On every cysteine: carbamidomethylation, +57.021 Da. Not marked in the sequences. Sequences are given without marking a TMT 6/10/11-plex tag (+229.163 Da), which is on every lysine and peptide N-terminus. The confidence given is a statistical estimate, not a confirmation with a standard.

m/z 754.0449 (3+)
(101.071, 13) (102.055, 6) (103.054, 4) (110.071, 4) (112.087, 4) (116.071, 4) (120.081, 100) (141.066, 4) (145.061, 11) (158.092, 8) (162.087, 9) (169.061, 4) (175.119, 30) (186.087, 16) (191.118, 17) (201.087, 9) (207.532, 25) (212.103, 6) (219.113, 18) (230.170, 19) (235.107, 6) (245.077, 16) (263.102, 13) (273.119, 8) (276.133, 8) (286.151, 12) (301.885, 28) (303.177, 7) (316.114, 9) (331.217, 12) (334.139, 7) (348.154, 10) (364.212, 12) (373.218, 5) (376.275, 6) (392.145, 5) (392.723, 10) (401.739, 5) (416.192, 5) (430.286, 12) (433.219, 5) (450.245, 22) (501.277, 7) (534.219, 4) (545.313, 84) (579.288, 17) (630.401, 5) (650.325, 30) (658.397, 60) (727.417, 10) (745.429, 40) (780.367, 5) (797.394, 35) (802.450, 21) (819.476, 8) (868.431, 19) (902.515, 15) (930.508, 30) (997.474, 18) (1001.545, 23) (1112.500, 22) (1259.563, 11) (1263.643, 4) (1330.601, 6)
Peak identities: 175.119 y1 | 303.177 y2 | 450.245 y3 | 579.288 y4 | 650.325 y5 | 797.394 y6 | 868.431 y7 | 997.474 y8 | 1112.500 y9 | 1259.563 y10 | 1330.601 y11 | 331.217 b1 | 430.286 b2 | 545.313 b3 | 658.397 b4 | 745.429 b5 | 802.450 b6 | 930.508 b7 | 1001.545 b8 | 1263.643 b10 | 158.092 y1-17 | 286.151 y2-17 | 433.219 y3-17 | 780.367 y6-17 | 727.417 b5-18 | 630.401 a4 | 902.515 a7 | 145.061 int(SG) | 186.087 int(GQ) | 191.118 int(AF-28) | 201.087 int(EA) | 219.113 int(AF) | 235.107 int(FD-28) | 245.077 int(DE) | 263.102 int(FD) | 273.119 int(SGQ) | 276.133 int(FQ) | 316.114 int(DEA) | 334.139 int(AFD) | 348.154 int(EAF) | 392.145 int(FDE) | 101.071 imm. Q | 102.055 imm. E | 112.087 imm. R-17 | 120.081 imm. F | 230.170 intact tag
Sequences that fit:
1. TVDLSGQAFDEAFAEFQR - 99%
Mods: only the fixed ones
Molecular formula: C98[13C]4H151N24[15N]O33
Calculated monoisotopic mass: 2259.1011 Da
Share of listed intensity explained: 85%
Backbone bonds with an ion: 17 of 17
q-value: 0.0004
Protein's organism: Mus musculus
Neutral mass: 2259.113 Da
Residues the ladder does not order: none

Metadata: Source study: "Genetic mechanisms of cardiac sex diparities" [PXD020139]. Sample origin: Mus musculus. Experimental condition: material: heart; mixed conditions: sexes and strains or genotypes in one TMT set; fraction: 3. The proteins had been digested by trypsin. The spectra come from Q Exactive HF, and fragmentation was by HCD.